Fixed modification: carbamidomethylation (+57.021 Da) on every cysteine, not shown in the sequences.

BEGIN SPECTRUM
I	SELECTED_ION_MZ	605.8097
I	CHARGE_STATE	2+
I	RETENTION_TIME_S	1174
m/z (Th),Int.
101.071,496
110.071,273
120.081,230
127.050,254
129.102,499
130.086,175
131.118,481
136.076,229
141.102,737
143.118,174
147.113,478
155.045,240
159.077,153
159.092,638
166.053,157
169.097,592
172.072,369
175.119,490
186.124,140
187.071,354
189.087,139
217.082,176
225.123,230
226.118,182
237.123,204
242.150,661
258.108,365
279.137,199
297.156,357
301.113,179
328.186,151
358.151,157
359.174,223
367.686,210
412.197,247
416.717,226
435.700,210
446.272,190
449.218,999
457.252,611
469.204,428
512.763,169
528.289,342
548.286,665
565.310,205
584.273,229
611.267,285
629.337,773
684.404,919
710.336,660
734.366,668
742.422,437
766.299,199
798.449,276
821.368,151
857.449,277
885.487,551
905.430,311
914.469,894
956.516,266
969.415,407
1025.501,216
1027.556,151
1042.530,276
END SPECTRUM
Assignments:
immonium Q 101.071
a2 141.102
b2 169.097
y1 175.119
int. APG 226.118
b3 297.156
int. QGD 301.113
y5 457.252
b5 469.204
y11-H2O++ 512.763
y6 528.289
y12-H2O++ 548.286
y7 629.337
y8 742.422
y9 857.449
y10 914.469
y11-NH3 1025.501
y11 1042.530
Best hit: (+26)-AAQGDITAPGGAR
Confidence: 90%
PTMs: an acetaldehyde adduct on the N-terminus | Calculated monoisotopic mass: 1209.6102 Da | Matched intensity: 36% | Bonds covered: 8 of 12 | Residues whose order the peaks leave open: A1-A2, P9-A12

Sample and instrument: The peptides result from digestion with trypsin. Mass spectrometer Orbitrap Exploris 480, fragmentation HCD.